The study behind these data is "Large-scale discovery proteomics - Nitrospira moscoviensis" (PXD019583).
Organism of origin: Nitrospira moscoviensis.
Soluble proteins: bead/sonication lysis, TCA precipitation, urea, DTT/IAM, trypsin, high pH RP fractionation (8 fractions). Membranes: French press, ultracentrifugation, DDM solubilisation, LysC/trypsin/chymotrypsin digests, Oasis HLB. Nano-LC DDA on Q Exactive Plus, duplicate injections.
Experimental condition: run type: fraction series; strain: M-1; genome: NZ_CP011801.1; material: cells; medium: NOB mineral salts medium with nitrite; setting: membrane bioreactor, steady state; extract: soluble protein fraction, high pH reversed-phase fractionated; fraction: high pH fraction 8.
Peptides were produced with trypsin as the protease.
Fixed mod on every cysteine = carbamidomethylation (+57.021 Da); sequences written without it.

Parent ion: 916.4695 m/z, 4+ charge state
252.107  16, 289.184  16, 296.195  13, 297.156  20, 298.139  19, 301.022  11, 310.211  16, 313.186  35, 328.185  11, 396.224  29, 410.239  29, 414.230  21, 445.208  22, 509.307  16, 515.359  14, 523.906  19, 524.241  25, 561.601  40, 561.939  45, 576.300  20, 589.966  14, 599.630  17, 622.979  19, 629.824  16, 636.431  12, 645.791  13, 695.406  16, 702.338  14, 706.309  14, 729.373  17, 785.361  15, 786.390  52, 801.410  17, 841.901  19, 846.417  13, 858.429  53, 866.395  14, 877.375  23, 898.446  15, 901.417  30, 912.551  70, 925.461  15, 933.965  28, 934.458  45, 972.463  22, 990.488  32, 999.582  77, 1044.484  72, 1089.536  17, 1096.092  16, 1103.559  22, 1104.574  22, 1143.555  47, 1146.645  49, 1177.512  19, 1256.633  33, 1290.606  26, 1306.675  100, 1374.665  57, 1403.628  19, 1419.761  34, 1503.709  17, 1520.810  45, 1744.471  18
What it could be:
1. NHGAAAGATLEHSHSQLIALPIVPTSVINEIEGCR 0.90
Modified residues: only the fixed ones | Precursor mass error: -4.0 ppm | Explained intensity: 25% | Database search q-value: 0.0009 | Protein match: Galactose-1-phosphate uridylyltransferase (galT, A0A0K2GGP8) | Measured neutral mass: 3661.849 Da
Explained peaks: 252.107: b2, 310.211: internal-PIV, 523.906: b16(3+), 524.241: b16(3+) 13C, 561.601: b17(3+), 561.939: b17(3+) 13C, 622.979: b19(3+), 785.361: b16(2+), 841.901: b17(2+), 846.417: b10-H2O, 877.375: y7, 898.446: b18(2+), 925.461: b19-NH3(2+), 933.965: b19(2+), 972.463: y8-H2O, 990.488: b20(2+), 1089.536: y9, 1374.665: y12
Another precursor seems to contribute: VNVTLCFSPTQALLAAK [z=2] - 289.184: y3, 313.186: b3, 414.230: b4, 912.551: y9, 999.582: y10, 1146.645: y11, 1306.675: y12, 1419.761: y13, 1520.810: y14